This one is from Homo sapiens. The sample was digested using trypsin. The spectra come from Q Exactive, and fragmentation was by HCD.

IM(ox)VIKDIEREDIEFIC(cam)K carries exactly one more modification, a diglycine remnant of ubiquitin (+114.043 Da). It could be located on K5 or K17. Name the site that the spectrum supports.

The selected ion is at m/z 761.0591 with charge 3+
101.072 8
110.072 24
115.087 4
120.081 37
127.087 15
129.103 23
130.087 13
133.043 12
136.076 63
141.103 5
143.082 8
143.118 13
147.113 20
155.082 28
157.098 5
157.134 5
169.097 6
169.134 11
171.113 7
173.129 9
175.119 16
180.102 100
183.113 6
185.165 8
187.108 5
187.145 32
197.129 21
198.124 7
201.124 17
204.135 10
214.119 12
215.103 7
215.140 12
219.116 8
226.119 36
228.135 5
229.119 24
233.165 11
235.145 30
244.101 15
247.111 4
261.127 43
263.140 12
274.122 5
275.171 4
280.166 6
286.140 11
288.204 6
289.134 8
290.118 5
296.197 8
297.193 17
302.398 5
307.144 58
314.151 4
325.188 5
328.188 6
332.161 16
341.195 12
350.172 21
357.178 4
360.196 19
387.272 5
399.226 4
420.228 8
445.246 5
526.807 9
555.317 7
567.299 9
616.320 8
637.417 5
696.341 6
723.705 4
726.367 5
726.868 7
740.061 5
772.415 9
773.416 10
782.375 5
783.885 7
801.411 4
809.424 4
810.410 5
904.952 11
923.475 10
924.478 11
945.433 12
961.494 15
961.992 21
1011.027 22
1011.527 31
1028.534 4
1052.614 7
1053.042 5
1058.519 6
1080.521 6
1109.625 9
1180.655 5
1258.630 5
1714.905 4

Position of the modification: K5. Written out: IM(ox)VIK(gg)DIEREDIEFIC(cam)K. The modification must be on K5, not on K17, to fit y1 at 147.113, y2 at 307.144 and y4 at 567.299.

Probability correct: 99%
Assigned peaks:
ion	m/z
y2	307.144
b2	261.127
immonium F	120.081
y15++ isotope	1011.527
y1-H2O	129.103
y15++	1011.027
y14++ isotope	961.992
b2-CH4SO	197.129
y1	147.113
b3	360.196
y14++	961.494
y1-NH3	130.087
immonium C(cam)	133.043
y13++	904.952
y4	567.299
y2-H2O	289.134
y3	420.228
b3-CH4SO	296.197
y11++ isotope	726.868
y12++	783.885
y5	696.341
y11++	726.367
y2-NH3	290.118
y6	809.424